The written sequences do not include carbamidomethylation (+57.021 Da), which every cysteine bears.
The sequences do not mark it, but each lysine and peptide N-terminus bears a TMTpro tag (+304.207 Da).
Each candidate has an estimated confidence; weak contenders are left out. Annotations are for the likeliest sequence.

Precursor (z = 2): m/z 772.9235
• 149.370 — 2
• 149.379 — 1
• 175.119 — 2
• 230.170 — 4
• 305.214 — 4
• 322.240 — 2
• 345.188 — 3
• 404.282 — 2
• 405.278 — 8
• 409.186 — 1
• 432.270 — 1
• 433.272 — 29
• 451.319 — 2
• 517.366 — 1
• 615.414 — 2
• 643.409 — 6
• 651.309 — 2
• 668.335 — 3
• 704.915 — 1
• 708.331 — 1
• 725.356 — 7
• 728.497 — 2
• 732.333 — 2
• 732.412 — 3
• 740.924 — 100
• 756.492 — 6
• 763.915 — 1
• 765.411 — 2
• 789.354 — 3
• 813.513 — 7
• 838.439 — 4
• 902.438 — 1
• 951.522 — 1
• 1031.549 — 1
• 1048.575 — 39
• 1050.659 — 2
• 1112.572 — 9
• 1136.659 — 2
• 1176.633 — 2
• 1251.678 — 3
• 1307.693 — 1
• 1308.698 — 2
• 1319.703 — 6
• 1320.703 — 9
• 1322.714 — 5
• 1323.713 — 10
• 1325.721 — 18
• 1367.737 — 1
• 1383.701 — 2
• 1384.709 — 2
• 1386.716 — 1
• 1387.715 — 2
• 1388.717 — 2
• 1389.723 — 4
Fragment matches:
y1	175.119
tag ion	305.214
y3-64	345.188
a1	405.278
y3	409.186
b1	433.272
a3	615.414
b3	643.409
y6-64	668.335
y7-64	725.356
a4	728.497
y6	732.333
parent-64^2+	740.924
b4	756.492
parent-18^2+	763.915
y7	789.354
b5	813.513
y8-64	838.439
y8	902.438
y9-64	951.522
y10-64	1048.575
y10	1112.572
b8	1136.659
First choice: QPLLGPPESM[+15.9949]R
P(correct): 99%
Other possibilities: none
Elemental formula: C61[13C]7H114N16[15N]2O20S | Calculated monoisotopic mass: 1543.8353 Da | Precursor mass error: -1.8 ppm

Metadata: The sample is from Homo sapiens. Experimental condition: strain: GSC456; material: glioblastoma stem cells; health: glioblastoma; fraction: 04. Proteolysis: trypsin. Instrument: Orbitrap Fusion Lumos, HCD.